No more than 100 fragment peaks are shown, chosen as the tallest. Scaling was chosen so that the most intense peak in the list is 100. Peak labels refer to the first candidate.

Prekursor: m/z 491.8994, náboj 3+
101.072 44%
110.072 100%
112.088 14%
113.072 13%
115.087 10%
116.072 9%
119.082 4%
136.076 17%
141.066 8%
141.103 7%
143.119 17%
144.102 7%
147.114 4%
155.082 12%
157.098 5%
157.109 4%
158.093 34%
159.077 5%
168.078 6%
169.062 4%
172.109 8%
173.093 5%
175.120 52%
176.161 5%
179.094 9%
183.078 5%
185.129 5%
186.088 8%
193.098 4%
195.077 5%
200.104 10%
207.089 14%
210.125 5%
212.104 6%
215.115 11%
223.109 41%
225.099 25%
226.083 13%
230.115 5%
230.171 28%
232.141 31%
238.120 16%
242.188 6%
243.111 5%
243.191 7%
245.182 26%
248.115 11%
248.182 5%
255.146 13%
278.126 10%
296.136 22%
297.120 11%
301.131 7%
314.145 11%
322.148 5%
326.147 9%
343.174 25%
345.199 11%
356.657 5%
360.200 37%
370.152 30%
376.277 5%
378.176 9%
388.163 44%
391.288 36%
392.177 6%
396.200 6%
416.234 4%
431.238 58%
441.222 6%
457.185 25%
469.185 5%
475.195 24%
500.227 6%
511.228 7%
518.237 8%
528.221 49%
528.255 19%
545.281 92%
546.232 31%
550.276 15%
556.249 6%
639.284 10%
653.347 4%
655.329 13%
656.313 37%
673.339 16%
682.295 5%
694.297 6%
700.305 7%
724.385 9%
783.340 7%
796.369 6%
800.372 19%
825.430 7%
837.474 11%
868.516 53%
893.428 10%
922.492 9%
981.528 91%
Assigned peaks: immonium Q 101.07, immonium H 110.07, immonium R-NH3 112.09, immonium Y 136.08, internal SA-H2O 141.07, internal PG 155.08, y1-H2O 157.11, y1-NH3 158.09, internal SA 159.08, internal AQ-CO 172.11, y1 175.12, internal NA 186.09, internal AQ 200.10, internal HS-H2O 207.09, internal TQ-H2O 212.10, y2-NH3 215.12, a2 223.11, internal HS 225.10, internal TQ 230.12, y2 232.14, internal QN 243.11, internal HSA-H2O 278.13, internal HSA 296.14, internal YH 301.13, internal QNA 314.15, b6++ 322.15, y3-NH3 343.17, y3 360.20, b3-H2O 370.15, b3 388.16, b8-H2O++ 392.18, y4 431.24, b4-H2O 457.19, b4 475.20, a5 518.24, b5-H2O 528.22, y5-NH3 528.26, y5 545.28, b5 546.23, y6-NH3 656.31, y6 673.34, b7-H2O 682.30, b7 700.31, b8-H2O 783.34
Plausible peptides:
#1 SYHSAPGTQNAQGR - almost certain, 98%
Mods: none; Calculated monoisotopic mass: 1472.6757 Da; Matched intensity: 61%; Backbone bonds with an ion: 11 of 13; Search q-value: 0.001; Species: Cupriavidus necator; Order not shown by the fragments: S1-H3

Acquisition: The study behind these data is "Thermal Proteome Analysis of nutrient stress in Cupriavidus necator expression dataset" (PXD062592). The sample originates from Cupriavidus necator H16. Experimental condition: strain: H16; material: cells. Enzyme used for proteolysis: trypsin. Acquisition was done on Q Exactive. Fragment peaks have been charge-reduced to 1+ wherever their charge could be determined.